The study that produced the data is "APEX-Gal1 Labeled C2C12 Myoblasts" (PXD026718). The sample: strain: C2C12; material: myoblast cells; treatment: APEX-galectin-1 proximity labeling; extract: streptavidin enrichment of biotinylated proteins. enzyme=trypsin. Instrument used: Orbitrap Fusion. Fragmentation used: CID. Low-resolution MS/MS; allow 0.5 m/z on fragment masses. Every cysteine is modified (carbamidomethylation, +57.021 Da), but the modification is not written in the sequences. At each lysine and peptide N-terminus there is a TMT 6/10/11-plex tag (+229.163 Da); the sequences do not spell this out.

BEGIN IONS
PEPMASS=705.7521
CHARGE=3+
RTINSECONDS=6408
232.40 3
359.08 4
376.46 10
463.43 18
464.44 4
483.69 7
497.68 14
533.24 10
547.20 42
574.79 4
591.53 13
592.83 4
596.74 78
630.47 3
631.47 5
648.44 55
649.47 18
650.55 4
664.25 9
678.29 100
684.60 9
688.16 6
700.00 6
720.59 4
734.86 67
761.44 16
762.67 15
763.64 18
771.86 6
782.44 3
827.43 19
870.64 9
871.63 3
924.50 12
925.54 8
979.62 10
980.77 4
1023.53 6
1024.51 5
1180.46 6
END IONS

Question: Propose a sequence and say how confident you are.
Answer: KENYVVYLGQSK
Match confidence: near certain, 99%

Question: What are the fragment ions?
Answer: 232.40 y2++, 376.46 y1, 463.43 y2, 464.44 y2 13C, 497.68 b4++, 547.20 b5++, 591.53 y3, 596.74 b6++, 630.47 y4-H2O, 631.47 y4-NH3, 648.44 y4, 649.47 y4 13C, 678.29 b7++, 700.00 precursor-H2O+++, 734.86 b8++, 761.44 y5, 827.43 b10++, 870.64 b11++, 924.50 y6, 925.54 y6 13C, 1023.53 y7, 1024.51 y7 13C

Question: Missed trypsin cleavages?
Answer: The missed-cleavage count is 1, with no cut after K1.